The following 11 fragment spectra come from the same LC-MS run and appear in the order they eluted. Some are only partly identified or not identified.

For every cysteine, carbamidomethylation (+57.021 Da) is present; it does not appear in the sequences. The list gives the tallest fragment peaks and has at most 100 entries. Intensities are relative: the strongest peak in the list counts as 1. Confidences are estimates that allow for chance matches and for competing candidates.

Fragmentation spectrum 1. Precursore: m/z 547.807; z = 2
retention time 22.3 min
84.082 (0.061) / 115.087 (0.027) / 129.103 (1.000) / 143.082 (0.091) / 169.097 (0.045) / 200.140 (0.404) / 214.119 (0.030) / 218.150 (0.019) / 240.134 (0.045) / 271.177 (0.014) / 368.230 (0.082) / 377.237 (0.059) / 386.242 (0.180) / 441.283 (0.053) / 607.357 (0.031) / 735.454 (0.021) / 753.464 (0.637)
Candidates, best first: no reliable match

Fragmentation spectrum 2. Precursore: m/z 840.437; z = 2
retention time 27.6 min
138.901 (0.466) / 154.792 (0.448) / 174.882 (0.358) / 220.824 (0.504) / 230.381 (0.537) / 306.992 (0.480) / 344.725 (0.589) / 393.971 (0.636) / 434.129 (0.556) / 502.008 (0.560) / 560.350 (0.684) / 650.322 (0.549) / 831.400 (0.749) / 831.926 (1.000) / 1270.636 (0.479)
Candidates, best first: none found

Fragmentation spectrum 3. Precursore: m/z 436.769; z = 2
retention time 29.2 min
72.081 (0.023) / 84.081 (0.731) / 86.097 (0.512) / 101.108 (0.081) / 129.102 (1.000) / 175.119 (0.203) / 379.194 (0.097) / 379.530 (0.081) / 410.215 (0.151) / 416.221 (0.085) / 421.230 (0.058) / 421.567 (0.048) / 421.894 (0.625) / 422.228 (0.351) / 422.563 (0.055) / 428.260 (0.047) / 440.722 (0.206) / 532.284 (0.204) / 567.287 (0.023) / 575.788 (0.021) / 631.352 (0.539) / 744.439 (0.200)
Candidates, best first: {"KLVGTAQR": "95%"}
Peak labels: 72.081: imm. V, 84.081: imm. K-17, 86.097: imm. L/I, 101.108: a1, 175.119: y1, 428.260: precursor-17^2+, 532.284: y5, 631.352: y6, 744.439: y7

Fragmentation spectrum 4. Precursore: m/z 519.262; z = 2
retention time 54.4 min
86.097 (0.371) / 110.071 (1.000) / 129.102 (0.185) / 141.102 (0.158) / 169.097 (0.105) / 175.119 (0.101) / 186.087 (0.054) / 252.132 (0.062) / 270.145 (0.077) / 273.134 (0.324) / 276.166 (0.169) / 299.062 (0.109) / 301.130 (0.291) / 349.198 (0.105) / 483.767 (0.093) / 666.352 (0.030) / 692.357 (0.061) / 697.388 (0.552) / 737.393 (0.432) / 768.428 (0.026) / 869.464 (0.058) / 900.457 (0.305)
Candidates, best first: {"HYAYLSQR": "85%"}
Peak labels: 86.097: imm. L/I, 110.071: imm. H, 175.119: y1, 273.134: a2, 301.130: b2, 666.352: y5, 737.393: y6, 900.457: y7

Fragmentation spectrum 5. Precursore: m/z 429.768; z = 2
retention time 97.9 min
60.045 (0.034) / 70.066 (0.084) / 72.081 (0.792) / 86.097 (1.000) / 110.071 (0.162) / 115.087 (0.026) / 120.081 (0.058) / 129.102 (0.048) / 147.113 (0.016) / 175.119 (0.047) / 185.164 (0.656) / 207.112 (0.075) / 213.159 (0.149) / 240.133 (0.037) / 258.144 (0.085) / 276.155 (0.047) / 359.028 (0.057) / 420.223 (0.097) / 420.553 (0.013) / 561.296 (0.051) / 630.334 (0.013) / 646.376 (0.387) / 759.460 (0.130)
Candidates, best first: {"VLGSLIEK": "75%"}
Peak labels: 60.045: imm. S, 72.081: imm. V, 86.097: imm. L/I, 129.102: y1-18, 147.113: y1, 185.164: a2, 213.159: b2, 258.144: y2-18, 276.155: y2, 646.376: y6, 759.460: y7

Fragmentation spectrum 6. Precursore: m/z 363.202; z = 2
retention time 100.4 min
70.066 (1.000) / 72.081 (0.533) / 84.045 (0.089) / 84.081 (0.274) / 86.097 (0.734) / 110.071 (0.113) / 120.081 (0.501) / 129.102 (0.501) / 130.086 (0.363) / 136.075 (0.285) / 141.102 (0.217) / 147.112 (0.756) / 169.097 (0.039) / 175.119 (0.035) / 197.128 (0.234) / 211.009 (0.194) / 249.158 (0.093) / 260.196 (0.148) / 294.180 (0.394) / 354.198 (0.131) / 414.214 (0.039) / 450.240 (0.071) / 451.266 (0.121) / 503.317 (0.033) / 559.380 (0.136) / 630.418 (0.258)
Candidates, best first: no peptide assigned

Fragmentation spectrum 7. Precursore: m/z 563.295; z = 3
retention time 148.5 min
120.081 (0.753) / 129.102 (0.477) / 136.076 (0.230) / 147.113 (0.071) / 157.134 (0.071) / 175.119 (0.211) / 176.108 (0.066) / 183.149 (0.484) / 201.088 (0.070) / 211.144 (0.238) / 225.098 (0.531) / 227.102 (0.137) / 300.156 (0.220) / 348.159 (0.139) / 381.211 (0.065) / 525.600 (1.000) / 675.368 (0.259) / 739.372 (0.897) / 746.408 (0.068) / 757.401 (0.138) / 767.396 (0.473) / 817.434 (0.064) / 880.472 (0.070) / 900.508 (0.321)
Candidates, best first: {"IPPEYAHLGSLEFSK": "90%"}
Peak labels: 120.081: imm. F, 129.102: y1-18, 136.076: imm. Y, 147.113: y1, 183.149: a2, 211.144: b2, 227.102: int. PE, 381.211: y3, 525.600: y14^3+, 739.372: y13^2+, 767.396: y7, 880.472: y8

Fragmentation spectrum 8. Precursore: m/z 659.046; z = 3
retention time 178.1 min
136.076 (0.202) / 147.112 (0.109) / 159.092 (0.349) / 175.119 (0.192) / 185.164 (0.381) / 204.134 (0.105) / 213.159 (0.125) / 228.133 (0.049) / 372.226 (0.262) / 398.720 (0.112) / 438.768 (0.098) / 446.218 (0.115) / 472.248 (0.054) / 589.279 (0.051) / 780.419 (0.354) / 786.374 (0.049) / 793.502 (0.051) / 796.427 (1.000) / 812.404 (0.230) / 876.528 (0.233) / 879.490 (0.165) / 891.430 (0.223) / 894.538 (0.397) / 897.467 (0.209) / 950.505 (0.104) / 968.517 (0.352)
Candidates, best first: {"ERLLPLATIATPNLPEAR": "90%"}
Peak labels: 175.119: y1, 228.133: int. NL, 398.720: y7^2+, 438.768: b8-18^2+, 472.248: y4, 793.502: b7, 796.427: y7, 876.528: b8-18, 894.538: b8, 897.467: y8, 950.505: y9-18, 968.517: y9

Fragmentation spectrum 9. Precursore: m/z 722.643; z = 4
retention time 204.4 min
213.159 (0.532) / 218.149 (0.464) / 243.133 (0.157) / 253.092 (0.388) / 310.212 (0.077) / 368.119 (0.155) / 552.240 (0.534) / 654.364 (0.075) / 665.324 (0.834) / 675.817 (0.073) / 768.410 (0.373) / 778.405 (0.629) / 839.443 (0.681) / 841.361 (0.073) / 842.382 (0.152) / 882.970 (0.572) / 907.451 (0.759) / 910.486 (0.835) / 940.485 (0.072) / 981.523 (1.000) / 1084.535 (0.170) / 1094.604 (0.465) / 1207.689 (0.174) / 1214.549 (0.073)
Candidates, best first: {"VLEEEVRNDPQVTAVLIAAANSAALHR isolated at M+1": "90%"}
Peak labels: 213.159: b2, 243.133: int. LE, 654.364: y6, 768.410: y7, 839.443: y8, 910.486: y9, 981.523: y10, 1084.535: b9, 1094.604: y11, 1207.689: y12

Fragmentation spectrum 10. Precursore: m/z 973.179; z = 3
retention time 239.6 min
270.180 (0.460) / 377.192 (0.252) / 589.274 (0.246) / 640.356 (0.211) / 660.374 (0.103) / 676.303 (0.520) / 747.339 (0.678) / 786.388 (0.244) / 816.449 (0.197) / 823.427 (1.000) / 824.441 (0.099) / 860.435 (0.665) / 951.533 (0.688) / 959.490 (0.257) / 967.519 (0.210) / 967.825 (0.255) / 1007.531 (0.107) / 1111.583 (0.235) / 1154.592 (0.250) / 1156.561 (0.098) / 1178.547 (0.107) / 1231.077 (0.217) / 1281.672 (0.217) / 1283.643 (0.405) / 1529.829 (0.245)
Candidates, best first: {"GGLEDLEQIRVAVEESGALKYTAELAR": "60%"}
Peak labels: 270.180: int. VAV, 640.356: y12^2+, 660.374: y6, 823.427: y7, 951.533: y8, 967.519: precursor-17^3+, 1111.583: b10, 1281.672: b12

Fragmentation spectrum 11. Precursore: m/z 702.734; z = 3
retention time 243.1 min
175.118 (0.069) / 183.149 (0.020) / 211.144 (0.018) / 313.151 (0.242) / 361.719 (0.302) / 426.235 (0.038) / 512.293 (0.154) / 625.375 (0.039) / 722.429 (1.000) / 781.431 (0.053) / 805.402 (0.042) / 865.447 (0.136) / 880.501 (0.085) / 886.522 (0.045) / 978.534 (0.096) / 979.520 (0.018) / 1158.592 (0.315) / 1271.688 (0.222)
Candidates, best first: {"AGVGIHFVVYDLIPLLHSR": "90%"}
Peak labels: 175.118: y1, 183.149: int. IP-28, 211.144: int. IP, 361.719: y6^2+, 512.293: y4, 625.375: y5, 722.429: y6, 781.431: b8, 880.501: b9, 1158.592: b11

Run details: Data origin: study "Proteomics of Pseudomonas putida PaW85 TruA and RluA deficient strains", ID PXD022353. This one is from Pseudomonas putida KT2440. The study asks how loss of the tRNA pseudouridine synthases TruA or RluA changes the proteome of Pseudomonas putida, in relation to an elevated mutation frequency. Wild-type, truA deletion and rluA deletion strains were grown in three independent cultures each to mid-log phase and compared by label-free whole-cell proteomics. Sample conditions: strain: PaW85 (KT2440 isogenic); material: whole cells; genotype: wild type; medium: M9 glucose + casamino acids; time: mid-log phase. The protease used was trypsin. The instrument used was LTQ Orbitrap XL.